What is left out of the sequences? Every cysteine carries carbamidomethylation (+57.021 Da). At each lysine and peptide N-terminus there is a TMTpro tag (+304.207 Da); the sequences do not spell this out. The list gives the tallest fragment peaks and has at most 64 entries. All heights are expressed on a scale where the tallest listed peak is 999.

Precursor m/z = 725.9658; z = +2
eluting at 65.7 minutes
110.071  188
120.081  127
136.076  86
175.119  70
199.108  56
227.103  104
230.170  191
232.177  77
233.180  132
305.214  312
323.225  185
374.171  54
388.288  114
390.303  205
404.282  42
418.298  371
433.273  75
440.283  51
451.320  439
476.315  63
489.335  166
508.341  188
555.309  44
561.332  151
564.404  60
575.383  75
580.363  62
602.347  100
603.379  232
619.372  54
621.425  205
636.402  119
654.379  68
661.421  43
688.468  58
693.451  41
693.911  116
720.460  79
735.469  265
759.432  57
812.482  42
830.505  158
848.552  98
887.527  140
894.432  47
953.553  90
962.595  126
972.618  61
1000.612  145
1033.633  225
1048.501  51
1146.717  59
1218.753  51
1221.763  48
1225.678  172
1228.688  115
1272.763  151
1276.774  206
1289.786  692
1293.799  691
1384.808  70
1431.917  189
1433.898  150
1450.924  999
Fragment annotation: 451.320 y1 +K | 564.404 y2 +L | 621.425 y3 +G | 735.469 y4 +N | 848.552 y5 +L | 962.595 y6 +N | 1033.633 y7 +A | 418.298 b1 +I | 489.335 b2 +A | 603.379 b3 +N | 830.505 b5 +LN | 887.527 b6 +G | 1000.612 b7 +L | 390.303 a1 | 575.383 a3 | 972.618 a7 | 1450.924 p | 305.214 tag ion
Suggested sequence: IANLNGLK
Match confidence: 99%
Modified residues: only the fixed ones

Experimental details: The specimen is from Rattus norvegicus. Experimental condition: material: hippocampus; time: aged (70 weeks old at start); tmt mix: ethanol gavage and water gavage rats; fraction: 20. enzyme=trypsin. Acquired on Q Exactive HF.